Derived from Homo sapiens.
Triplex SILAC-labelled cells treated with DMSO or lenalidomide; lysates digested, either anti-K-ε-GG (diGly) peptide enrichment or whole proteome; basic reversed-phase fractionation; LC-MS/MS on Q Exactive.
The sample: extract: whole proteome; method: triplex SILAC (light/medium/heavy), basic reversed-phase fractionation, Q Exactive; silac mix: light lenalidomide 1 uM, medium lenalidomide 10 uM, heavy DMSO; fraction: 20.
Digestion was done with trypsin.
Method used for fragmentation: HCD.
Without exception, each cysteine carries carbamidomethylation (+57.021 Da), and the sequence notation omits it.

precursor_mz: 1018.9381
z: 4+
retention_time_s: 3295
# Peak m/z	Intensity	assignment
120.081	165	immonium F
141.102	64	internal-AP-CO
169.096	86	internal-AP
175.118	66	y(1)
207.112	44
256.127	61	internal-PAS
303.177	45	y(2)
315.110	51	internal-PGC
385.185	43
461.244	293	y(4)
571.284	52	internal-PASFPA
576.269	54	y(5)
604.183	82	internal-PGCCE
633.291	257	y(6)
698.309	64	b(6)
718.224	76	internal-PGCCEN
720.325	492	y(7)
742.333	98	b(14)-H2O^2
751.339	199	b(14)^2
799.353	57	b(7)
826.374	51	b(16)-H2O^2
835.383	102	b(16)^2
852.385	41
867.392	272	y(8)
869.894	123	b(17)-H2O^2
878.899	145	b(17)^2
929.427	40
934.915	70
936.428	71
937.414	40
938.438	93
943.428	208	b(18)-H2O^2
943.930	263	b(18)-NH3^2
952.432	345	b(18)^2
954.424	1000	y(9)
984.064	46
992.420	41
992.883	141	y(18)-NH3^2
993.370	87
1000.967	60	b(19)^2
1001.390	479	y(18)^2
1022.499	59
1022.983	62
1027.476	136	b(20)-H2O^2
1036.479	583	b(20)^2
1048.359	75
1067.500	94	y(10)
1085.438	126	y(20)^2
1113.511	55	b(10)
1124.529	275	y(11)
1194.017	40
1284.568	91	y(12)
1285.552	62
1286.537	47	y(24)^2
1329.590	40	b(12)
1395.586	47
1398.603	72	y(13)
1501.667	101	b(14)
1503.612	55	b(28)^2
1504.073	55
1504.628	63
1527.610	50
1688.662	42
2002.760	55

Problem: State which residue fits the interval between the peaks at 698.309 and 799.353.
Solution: The two peaks differ by 101.044; this matches threonine (T), residue mass 101.048.

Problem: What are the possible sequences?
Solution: EAPRDETKADTDTAPASFPAPGCCENCGISFSGDGTQR
Estimated probability: 0.99

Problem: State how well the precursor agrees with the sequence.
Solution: The calculated m/z is 1018.9390, so the error is -0.9 ppm.

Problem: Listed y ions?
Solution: y1, y2, y4, y5, y6, y7, y8, y9, y10, y11, y12, y13, y18, y20 and y24.